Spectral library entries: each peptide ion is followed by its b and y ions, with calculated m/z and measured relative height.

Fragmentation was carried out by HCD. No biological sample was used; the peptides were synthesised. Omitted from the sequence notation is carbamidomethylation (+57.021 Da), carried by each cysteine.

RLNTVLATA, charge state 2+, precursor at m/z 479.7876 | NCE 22
191.1026 <47> <y2+>;
262.1397 <10> <y3+>;
292.6794 <5> <b5++>;
349.2214 <18> <b6++>;
375.2238 <3> <y4+>;
384.7400 <32> <b7++>;
435.2638 <34> <b8++>;
485.2831 <2> <b4+>;
584.3515 <26> <b5+>;
697.4355 <51> <b6+>;
768.4727 <100> <b7+>;
869.5203 <6> <b8+>

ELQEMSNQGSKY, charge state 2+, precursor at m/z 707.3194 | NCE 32
182.0812 <23> <y1+>;
243.1339 <20> <b2+>;
310.1761 <49> <y2+>;
371.1925 <24> <b3+>;
397.2082 <25> <y3+>;
454.2296 <59> <y4+>;
500.2351 <18> <b4+>;
582.2882 <18> <y5+>;
586.2560 <5> <y10++>;
696.3311 <35> <y6+>;
783.3632 <100> <y7+>;
914.4036 <79> <y8+>;
1043.4463 <76> <y9+>;
1171.5048 <25> <y10+>

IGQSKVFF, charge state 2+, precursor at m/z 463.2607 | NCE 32
166.0863 <100> <y1+>;
171.1128 <51> <b2+>;
299.1714 <14> <b3+>;
313.1547 <42> <y2+>;
378.2080 <4> <y6++>;
386.2034 <11> <b4+>;
514.2984 <12> <b5+>;
540.3181 <23> <y4+>;
613.3668 <40> <b6+>;
627.3501 <51> <y5+>;
755.4086 <16> <y6+>;
760.4352 <16> <b7+>;
812.4301 <77> <y7+>

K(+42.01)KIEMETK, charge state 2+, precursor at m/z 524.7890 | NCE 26
147.1128 <26> <y1+>;
248.1605 <100> <y2+>;
299.2078 <50> <b2+>;
377.2031 <7> <y3+>;
401.2124 <1> <b6++>;
412.2918 <21> <b3+>;
439.7362 <6> <y7++>;
451.7362 <2> <b7++>;
508.2436 <20> <y4+>;
541.3344 <12> <b4+>;
637.2861 <29> <y5+>;
672.3749 <8> <b5+>;
750.3702 <95> <y6+>;
801.4175 <60> <b6+>;
878.4652 <21> <y7+>;
902.4652 <21> <b7+>

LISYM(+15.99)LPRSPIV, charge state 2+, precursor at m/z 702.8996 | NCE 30
118.0863 <6> <y1+>;
227.1754 <42> <b2+>;
231.1703 <2> <y2+>;
314.2074 <17> <b3+>;
328.2231 <7> <y3+>;
415.2551 <3> <y4+>;
464.7679 <3> <y8++>;
477.2708 <4> <b4+>;
546.2995 <4> <y9++>;
571.3562 <7> <y5+>;
587.8181 <3> <b10++>;
589.8156 <5> <y10++>;
624.3062 <12> <b5+>;
644.3601 <4> <b11++>;
668.4090 <100> <y6+>;
737.3902 <4> <b6+>;
781.4930 <42> <y7+>;
928.5284 <33> <y8+>;
1077.5762 <6> <b9+>;
1091.5918 <15> <y9+>;
1178.6238 <95> <y10+>;
1291.7079 <3> <y11+>

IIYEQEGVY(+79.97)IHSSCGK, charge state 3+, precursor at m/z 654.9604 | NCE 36
147.1128 <39> <y1+>;
204.1343 <24> <y2+>;
227.1754 <71> <b2+>;
338.1476 <6> <y6++>;
364.1649 <27> <y3+>;
451.1969 <39> <y4+>;
516.2045 <40> <y8++>;
538.2290 <96> <y5+>;
565.7386 <8> <y9++>;
594.2494 <39> <y10++>;
675.2879 <100> <y6+>;
788.3719 <53> <y7+>;
1031.4016 <75> <y8+>;
1130.4700 <9> <y9+>;
1187.4915 <63> <y10+>;
1316.5341 <7> <y11+>

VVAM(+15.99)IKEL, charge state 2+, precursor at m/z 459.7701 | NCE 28
132.1019 <29> <y1+>;
199.1441 <39> <b2+>;
270.1812 <5> <b3+>;
325.1831 <2> <y5++>;
360.7017 <10> <y6++>;
389.2395 <22> <y3+>;
410.2359 <5> <y7++>;
417.2166 <3> <b4+>;
502.3235 <17> <y4+>;
530.3007 <3> <b5+>;
649.3589 <14> <y5+>;
720.3961 <100> <y6+>;
787.4382 <5> <b7+>;
819.4645 <21> <y7+>

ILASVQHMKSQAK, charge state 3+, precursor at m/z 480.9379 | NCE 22
227.1754 <13> <b2+>;
298.2125 <1> <b3+>;
528.7845 <2> <y9++>;
572.3006 <10> <y10++>;
607.8192 <100> <y11++>;
664.3612 <24> <y12++>